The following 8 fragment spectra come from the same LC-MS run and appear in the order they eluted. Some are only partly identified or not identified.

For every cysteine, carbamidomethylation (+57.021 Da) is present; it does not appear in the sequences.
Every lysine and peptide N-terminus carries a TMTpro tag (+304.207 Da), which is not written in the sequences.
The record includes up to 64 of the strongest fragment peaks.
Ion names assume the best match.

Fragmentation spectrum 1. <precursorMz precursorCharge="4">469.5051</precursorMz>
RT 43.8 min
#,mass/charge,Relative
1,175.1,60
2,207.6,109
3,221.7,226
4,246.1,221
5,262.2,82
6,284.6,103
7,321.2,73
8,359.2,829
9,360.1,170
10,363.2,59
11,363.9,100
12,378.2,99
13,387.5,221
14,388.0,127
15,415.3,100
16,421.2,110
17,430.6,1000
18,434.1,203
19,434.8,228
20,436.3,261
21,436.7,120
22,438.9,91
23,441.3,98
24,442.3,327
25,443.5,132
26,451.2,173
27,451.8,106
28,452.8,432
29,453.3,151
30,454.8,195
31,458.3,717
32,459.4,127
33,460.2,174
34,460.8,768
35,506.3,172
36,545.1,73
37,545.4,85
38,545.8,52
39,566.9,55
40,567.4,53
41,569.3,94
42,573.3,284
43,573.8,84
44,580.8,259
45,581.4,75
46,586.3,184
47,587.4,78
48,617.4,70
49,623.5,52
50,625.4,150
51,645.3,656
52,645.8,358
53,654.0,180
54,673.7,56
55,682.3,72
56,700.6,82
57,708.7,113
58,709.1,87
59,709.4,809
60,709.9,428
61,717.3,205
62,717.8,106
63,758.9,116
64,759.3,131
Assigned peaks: 430.6 -> b8^3, 359.2 -> y3, 709.4 -> b9^2, 458.3 -> y4, 645.8 -> b8^2, 442.3 -> b1, 580.8 -> b7^2, 221.7 -> b1^2, 246.1 -> y2, 717.3 -> y12^2, 586.3 -> y5, 360.1 -> y3 M+1, 443.5 -> b1 M+1, 759.3 -> b10^2, 459.4 -> y4 M+1, 415.3 -> b4^2, 441.3 -> y4-17, 569.3 -> y5-17, 545.4 -> b6^2, 587.4 -> y5 M+1, 682.3 -> y11^2, 175.1 -> y1
Match: HACRPYAEQVIAR
Confidence in the match: 99%
Could also be: -
Mods: only the fixed ones; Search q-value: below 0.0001; Protein match: NACHT domain-containing protein (KY5_4494c, A0A291QD15); Organism: Streptomyces formicae

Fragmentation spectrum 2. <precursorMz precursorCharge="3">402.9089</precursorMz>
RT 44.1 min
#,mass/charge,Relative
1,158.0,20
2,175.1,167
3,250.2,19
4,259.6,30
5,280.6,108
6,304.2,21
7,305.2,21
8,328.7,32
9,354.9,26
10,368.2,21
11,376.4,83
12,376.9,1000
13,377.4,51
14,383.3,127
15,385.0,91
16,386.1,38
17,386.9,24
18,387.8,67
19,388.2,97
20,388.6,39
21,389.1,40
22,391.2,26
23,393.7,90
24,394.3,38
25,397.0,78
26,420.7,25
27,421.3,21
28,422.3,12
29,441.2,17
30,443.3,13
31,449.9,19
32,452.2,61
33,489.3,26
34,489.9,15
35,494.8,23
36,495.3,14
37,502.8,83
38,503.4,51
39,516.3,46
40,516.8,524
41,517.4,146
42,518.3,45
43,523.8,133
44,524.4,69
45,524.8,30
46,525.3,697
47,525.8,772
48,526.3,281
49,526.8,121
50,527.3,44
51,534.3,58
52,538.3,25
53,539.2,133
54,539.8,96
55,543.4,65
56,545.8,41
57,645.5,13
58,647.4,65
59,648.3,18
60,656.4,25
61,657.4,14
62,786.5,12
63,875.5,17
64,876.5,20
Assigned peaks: 516.8 -> b8^2, 175.1 -> y1, 280.6 -> y5^2, 388.2 -> b5^2, 376.4 -> b1, 158.0 -> y1-17
Match: AALSQGTVR
Confidence in the match: 50%
Could also be: VRLETER - 20%

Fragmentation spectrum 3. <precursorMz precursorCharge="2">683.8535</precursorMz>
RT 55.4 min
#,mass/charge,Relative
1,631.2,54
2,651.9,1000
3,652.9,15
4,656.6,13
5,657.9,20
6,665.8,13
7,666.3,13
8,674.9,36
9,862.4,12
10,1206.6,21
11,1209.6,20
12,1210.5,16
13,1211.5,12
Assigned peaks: 674.9 -> prec-18^2
Match: AEYIYTM(ox)R
Confidence in the match: 60%
Could also be: -

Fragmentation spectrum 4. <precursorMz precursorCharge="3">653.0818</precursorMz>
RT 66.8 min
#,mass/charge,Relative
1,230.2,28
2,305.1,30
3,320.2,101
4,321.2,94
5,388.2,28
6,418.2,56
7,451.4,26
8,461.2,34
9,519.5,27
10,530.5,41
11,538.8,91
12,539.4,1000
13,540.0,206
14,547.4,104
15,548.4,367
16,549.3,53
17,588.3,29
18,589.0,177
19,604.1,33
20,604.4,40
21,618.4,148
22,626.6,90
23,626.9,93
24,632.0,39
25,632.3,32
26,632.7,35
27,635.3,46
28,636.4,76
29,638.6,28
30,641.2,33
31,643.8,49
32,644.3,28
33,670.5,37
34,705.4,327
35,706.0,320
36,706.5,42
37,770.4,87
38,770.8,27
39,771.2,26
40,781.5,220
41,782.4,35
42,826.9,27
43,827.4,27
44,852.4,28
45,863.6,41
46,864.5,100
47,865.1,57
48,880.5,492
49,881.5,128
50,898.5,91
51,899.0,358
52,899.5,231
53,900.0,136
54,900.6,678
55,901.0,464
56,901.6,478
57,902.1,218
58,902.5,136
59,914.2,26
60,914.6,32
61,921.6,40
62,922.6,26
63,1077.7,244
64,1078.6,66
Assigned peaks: 539.4 -> y4^2, 880.5 -> b5, 548.4 -> y2, 705.4 -> b7^2, 706.0 -> y7^2, 1077.7 -> y4, 781.5 -> b4, 589.0 -> y5^2, 618.4 -> b3, 881.5 -> b5 M+1, 547.4 -> b2, 770.4 -> y8^2, 1078.6 -> y4 M+1, 418.2 -> b1, 549.3 -> y2 M+1, 670.5 -> y6^2, 782.4 -> b4 M+1, 451.4 -> y1
Match: LEAYVPKPK
Confidence in the match: 99%
Could also be: -
Mods: only the fixed ones; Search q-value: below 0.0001; Protein match: Cytoplasmic protein (KY5_3171, A0A291Q921); Organism: Streptomyces formicae

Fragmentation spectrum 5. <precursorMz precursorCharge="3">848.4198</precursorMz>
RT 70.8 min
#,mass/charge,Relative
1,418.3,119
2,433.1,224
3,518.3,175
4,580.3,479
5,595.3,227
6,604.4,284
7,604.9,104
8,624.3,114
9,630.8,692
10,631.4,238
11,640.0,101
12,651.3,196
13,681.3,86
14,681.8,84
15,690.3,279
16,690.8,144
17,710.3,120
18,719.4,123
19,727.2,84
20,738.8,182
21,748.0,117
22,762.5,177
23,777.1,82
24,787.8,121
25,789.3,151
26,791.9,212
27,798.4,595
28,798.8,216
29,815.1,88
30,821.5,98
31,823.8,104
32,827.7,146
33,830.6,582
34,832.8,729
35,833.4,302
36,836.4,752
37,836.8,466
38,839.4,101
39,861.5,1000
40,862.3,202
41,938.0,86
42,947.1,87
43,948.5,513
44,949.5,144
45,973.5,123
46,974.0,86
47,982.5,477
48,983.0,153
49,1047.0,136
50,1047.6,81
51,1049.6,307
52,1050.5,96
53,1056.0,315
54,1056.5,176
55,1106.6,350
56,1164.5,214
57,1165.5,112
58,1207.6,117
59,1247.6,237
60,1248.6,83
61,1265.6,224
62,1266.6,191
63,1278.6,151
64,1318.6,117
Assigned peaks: 861.5 -> y7, 630.8 -> b11-18^2, 798.4 -> b14^2, 948.5 -> y8, 580.3 -> y4, 982.5 -> b18^2, 1106.6 -> b9, 1056.0 -> b19^2, 1049.6 -> y9, 1265.6 -> y11, 433.1 -> y3, 1164.5 -> y10, 862.3 -> y7 M+1, 651.3 -> y5, 1266.6 -> y11 M+1, 762.5 -> b5, 518.3 -> a3 or b8^2, 1278.6 -> b11, 789.3 -> b14-18^2, 949.5 -> y8 M+1, 1047.0 -> b19-18^2, 973.5 -> b18-18^2, 719.4 -> y13^2, 418.3 -> b1, 1207.6 -> b10, 748.0 -> b13^2, 1165.5 -> y10 M+1, 640.0 -> b11^2, 1050.5 -> y9 M+1, 947.1 -> b17^2, 681.3 -> b12-18^2, 938.0 -> b17-18^2
Match: IGATDTDGATATDTSPLAFEER
Confidence in the match: 99%
Could also be: -
Mods: only the fixed ones; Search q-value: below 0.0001; Protein match: Beta-ketoacyl synthase N-terminal domain-containing protein (KY5_4559c, A0A291QDK1); Organism: Streptomyces formicae

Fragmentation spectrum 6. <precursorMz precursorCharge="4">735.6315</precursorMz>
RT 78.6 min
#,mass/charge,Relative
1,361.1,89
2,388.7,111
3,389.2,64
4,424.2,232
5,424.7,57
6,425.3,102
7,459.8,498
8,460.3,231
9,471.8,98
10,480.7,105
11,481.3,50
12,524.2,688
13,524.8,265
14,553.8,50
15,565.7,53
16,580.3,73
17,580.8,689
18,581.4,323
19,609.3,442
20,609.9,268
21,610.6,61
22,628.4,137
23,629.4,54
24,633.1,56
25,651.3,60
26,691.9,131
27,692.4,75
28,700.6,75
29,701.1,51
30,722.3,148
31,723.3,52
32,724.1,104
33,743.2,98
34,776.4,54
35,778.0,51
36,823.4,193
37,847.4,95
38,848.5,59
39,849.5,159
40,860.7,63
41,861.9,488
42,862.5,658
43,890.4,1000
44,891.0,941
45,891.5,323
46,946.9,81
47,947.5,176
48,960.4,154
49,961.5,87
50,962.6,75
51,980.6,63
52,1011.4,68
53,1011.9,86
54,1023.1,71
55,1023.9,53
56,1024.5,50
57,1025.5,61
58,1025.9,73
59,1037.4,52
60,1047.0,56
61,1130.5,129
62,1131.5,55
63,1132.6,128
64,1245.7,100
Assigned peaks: 890.4 -> y19^2, 580.8 -> b9^2, 861.9 -> y18^2, 460.3 -> y4, 628.4 -> y6, 1132.6 -> a9, 388.7 -> b5^2, 743.2 -> y7, 847.4 -> b6, 361.1 -> y3, 1011.9 -> y21^2, 946.9 -> y20^2, 1025.5 -> y10-18, 848.5 -> b6 M+1, 1047.0 -> y22^2, 629.4 -> y6 M+1, 776.4 -> b5
Match: TVAEAAAELGPNAVGVAADNADPAVADR
Confidence in the match: 90%
Could also be: -
Mods: only the fixed ones; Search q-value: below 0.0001; Protein match: 3-oxoacyl-[acyl-carrier protein] reductase (KY5_1748, A0A291Q5I7); Organism: Streptomyces formicae

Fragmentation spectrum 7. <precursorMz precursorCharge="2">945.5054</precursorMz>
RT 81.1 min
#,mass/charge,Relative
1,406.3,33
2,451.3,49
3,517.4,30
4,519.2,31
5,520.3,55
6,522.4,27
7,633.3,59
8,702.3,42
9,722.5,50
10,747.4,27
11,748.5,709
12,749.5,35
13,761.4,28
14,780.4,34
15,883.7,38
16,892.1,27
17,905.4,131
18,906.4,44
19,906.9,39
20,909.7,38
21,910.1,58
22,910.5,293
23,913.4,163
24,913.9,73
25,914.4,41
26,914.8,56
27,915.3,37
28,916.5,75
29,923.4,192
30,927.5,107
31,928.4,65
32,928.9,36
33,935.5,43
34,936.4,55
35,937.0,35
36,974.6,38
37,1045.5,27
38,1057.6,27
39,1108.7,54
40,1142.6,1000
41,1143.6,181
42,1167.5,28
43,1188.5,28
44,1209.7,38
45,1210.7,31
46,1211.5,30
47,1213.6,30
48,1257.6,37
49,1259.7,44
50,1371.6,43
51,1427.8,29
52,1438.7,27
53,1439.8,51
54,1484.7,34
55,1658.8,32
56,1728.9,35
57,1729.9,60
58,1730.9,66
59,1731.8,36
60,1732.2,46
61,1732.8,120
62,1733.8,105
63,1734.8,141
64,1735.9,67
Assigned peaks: 1142.6 -> y10, 748.5 -> b4, 1143.6 -> y10 M+1, 916.5 -> y8, 633.3 -> b3, 1259.7 -> b9, 1371.6 -> y12, 702.3 -> y6, 974.6 -> b6, 1257.6 -> y11, 749.5 -> b4 M+1, 1484.7 -> y13, 406.3 -> b1, 1658.8 -> b12, 519.2 -> b2, 517.4 -> y4, 1188.5 -> b8, 1057.6 -> b7-18, 1045.5 -> y9
Match: TLNDPETIANWVGR
Confidence in the match: 99%
Could also be: -
Mods: only the fixed ones; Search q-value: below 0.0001; Protein match: Tyrosine--tRNA ligase (tyrS, A0A291Q4S8); Organism: Streptomyces formicae

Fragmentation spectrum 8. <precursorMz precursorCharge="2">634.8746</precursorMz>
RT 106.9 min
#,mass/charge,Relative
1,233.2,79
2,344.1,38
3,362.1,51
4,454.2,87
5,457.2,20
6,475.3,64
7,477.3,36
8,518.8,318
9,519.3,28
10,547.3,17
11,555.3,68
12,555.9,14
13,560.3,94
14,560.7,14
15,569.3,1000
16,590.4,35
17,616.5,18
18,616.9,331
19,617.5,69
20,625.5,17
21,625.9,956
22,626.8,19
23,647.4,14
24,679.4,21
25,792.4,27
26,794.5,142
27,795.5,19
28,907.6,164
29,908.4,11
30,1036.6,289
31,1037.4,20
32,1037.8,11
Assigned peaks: 625.9 -> prec-18^2, 1036.6 -> b7, 907.6 -> b6, 794.5 -> b5, 233.2 -> y2, 475.3 -> y4, 362.1 -> y3, 344.1 -> y3-18, 477.3 -> b2, 590.4 -> b3, 792.4 -> y7, 679.4 -> y6, 1037.4 -> b7 M+1, 457.2 -> y4-18, 795.5 -> b5 M+1, 647.4 -> b4, 908.4 -> b6 M+1
Match: TALGFLETL
Confidence in the match: 99%
Could also be: -
Mods: only the fixed ones; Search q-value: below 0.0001; Protein match: Dienelactone hydrolase family (KY5_2047c, A0A291Q6E7); Organism: Streptomyces formicae

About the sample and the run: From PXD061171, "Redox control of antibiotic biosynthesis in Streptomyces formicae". The biological material was derived from Streptomyces formicae. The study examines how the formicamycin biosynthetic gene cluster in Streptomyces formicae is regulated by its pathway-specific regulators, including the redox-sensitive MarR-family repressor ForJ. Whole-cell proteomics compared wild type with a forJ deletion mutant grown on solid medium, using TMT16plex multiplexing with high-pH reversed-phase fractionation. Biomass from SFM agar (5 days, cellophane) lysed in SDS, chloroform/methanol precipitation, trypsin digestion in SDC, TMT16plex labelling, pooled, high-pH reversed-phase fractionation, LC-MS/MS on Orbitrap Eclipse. Recorded for this sample: material: whole-cell biomass; medium: SFM agar; time: 5 days growth. Digested with trypsin. The spectra come from Orbitrap Eclipse, and fragmentation was by CID. Fragments were measured at unit resolution, so match them within 0.5 m/z.